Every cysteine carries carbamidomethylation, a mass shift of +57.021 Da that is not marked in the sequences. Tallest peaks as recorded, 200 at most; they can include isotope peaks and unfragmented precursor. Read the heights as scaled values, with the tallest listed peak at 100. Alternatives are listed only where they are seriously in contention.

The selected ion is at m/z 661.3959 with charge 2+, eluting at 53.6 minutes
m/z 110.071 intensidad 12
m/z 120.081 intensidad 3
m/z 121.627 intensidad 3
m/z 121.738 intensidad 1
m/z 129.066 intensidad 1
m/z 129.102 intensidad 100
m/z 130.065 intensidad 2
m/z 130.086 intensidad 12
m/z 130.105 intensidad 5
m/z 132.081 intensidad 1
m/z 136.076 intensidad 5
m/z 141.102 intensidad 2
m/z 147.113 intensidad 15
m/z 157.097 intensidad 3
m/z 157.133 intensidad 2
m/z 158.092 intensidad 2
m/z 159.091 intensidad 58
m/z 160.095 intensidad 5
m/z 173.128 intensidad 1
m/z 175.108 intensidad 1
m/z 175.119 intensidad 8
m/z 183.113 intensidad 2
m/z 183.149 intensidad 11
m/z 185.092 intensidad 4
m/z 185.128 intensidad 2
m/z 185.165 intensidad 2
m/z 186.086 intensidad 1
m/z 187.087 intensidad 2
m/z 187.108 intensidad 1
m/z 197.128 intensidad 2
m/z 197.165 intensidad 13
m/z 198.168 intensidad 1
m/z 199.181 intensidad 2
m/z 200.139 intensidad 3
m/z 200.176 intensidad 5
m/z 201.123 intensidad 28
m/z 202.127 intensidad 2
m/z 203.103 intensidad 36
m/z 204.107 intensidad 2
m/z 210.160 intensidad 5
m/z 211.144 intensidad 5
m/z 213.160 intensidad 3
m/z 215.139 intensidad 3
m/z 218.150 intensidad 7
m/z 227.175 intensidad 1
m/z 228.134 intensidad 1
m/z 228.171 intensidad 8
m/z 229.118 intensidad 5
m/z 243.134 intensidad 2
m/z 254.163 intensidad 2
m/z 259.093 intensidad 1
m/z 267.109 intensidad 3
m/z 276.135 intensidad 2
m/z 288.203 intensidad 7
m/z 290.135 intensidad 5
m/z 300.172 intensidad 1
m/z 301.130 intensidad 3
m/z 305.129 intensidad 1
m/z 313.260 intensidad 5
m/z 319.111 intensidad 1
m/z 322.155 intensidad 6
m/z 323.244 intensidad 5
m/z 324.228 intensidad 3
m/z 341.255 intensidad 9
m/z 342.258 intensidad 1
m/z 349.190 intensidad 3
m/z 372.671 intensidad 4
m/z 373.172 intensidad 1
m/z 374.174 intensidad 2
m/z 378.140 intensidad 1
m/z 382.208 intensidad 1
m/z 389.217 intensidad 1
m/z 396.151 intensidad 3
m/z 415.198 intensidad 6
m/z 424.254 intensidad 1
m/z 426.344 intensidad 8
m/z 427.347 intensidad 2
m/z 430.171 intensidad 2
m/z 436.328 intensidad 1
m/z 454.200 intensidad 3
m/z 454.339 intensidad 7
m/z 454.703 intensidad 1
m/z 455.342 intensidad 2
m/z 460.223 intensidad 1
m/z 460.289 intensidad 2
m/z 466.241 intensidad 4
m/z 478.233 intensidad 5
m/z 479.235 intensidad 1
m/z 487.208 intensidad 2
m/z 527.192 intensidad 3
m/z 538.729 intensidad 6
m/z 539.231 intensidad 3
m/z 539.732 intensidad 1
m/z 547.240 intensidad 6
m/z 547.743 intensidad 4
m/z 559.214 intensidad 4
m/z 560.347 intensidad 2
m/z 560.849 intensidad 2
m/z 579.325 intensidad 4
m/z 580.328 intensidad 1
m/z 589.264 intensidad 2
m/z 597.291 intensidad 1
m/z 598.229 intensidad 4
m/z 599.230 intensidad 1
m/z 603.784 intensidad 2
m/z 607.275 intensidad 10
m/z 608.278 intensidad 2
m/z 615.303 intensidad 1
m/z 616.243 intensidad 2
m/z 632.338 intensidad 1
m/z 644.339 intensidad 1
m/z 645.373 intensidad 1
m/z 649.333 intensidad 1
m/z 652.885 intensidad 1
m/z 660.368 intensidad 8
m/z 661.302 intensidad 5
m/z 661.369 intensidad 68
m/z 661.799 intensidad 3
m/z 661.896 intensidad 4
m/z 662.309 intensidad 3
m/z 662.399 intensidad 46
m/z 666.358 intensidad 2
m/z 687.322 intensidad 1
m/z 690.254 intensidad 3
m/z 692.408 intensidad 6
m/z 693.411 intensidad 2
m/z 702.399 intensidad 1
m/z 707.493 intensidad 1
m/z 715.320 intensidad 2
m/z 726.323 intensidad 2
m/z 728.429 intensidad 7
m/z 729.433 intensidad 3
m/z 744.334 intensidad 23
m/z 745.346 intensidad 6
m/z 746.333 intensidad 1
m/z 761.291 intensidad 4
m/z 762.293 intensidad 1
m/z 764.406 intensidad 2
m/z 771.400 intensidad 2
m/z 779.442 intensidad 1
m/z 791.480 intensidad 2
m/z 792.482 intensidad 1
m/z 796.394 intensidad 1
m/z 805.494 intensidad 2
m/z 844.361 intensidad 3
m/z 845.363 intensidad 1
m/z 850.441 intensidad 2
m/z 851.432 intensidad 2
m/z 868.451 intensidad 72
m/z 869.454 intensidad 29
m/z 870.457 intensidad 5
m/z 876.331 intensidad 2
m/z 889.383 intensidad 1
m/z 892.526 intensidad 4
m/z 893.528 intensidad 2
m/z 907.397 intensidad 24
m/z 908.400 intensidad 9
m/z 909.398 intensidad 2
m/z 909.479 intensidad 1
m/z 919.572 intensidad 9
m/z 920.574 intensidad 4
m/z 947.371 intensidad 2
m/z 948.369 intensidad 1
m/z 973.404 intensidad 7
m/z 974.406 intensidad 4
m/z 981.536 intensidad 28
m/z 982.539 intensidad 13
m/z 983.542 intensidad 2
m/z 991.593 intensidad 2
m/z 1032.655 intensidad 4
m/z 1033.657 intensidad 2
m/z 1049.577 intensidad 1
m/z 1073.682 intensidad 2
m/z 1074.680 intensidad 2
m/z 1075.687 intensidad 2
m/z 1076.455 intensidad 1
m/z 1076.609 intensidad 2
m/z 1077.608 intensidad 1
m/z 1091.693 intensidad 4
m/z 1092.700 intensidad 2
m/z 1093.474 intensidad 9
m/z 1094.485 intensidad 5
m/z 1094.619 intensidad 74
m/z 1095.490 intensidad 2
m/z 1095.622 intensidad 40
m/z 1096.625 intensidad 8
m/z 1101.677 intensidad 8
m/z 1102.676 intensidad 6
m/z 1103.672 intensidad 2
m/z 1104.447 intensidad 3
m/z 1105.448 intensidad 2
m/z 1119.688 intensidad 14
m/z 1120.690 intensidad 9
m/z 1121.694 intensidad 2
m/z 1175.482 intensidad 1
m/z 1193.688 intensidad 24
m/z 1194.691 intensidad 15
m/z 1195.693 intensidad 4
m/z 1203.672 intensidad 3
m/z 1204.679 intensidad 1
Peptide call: KVIIPRPDISPS (99%)
PTMs: none
Calculated monoisotopic mass: 1320.7765 Da
Explained intensity: 40%
Bonds covered: 9 of 11
Observed mass: 1320.777 Da
Explained peaks: 203.103 y2+ +PS; 290.135 y3+ +S; 615.303 y6+ +PDI; 771.400 y7+ +R; 868.451 y8+ +P; 981.536 y9+ +I; 1094.619 y10+ +I; 1193.688 y11+ +V; 228.171 b2+ +KV; 341.255 b3+ +I; 454.339 b4+ +I; 707.493 b6+ +PR; 919.572 b8+ +PD; 460.289 b8++; 1032.655 b9+ +I; 1119.688 b10+ +S; 560.347 b10++; 185.092 y2-H2O+; 597.291 y6-H2O+; 850.441 y8-H2O+; 851.432 y8-NH3+; 1076.609 y10-H2O+; 210.160 b2-H2O+; 211.144 b2-NH3+; 323.244 b3-H2O+; 324.228 b3-NH3+; 436.328 b4-H2O+; 1101.677 b10-H2O+; 200.176 a2+; 313.260 a3+; 426.344 a4+; 1091.693 a10+; 652.885 precursor-NH3++; 466.241 PRPD internal; 579.325 PRPDI internal; 666.358 PRPDIS internal; 204.107 y2+ 13C; 342.258 b3+ 13C; 427.347 a4+ 13C; 455.342 b4+ 13C; 560.849 b10++ 13C; 580.328 PRPDI internal 13C; 869.454 y8+ 13C; 870.457 y8+ 13C2; 920.574 b8+ 13C; 982.539 y9+ 13C; 983.542 y9+ 13C2; 1033.657 b9+ 13C; 1077.608 y10-H2O+ 13C; 1092.700 a10+ 13C; 1095.622 y10+ 13C; 1096.625 y10+ 13C2; 1102.676 b10-H2O+ 13C; 1103.672 b10-H2O+ 13C2; 1120.690 b10+ 13C; 1121.694 b10+ 13C2; 1194.691 y11+ 13C; 1195.693 y11+ 13C2

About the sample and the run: Digestion of the proteins employed trypsin. Peptides were fragmented with HCD and the spectra were recorded on Orbitrap Exploris 480.